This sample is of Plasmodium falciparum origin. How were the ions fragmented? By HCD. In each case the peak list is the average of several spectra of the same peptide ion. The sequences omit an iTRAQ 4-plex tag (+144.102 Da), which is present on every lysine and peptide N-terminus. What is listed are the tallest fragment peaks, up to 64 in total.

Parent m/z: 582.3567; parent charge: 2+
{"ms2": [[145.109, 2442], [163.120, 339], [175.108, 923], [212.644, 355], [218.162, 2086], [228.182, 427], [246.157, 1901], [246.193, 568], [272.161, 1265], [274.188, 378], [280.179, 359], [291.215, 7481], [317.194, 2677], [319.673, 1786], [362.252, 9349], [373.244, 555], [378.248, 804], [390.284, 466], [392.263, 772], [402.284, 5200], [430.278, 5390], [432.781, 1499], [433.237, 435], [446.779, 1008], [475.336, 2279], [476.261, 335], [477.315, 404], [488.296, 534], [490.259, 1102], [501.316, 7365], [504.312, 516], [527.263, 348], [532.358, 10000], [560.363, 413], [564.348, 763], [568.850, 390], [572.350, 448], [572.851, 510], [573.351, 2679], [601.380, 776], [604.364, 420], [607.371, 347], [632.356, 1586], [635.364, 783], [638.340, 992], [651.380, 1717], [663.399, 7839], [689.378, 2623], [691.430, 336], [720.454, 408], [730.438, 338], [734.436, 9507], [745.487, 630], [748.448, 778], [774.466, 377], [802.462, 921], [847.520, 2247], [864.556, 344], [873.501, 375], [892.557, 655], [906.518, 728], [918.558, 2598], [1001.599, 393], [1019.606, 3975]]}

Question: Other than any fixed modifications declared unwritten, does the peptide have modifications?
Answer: Negative.

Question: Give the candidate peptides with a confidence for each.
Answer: TAIAMGIAK (confidence 0.99)

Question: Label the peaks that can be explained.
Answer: 145.109 is cleaved tag, 218.162 is a1, 246.157 is b1, 274.188 is y1-NH3, 291.215 is y1, 317.194 is b2, 362.252 is y2, 402.284 is a3, 430.278 is b3, 475.336 is y3, 501.316 is b4, 532.358 is y4, 573.351 is p-H2O 2+, 604.364 is a5, 632.356 is b5, 663.399 is y5, 689.378 is b6, 734.436 is y6, 774.466 is a7, 802.462 is b7, 847.520 is y7, 873.501 is b8, 918.558 is y8

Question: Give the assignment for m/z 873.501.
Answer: Peak at m/z 873.501, assigned b8: the first 8 residues (TAIAMGIA), charge 1+.

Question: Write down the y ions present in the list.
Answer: y1, y2, y3, y4, y5, y6, y7 and y8.

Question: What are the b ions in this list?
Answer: b1, b2, b3, b4, b5, b6, b7 and b8.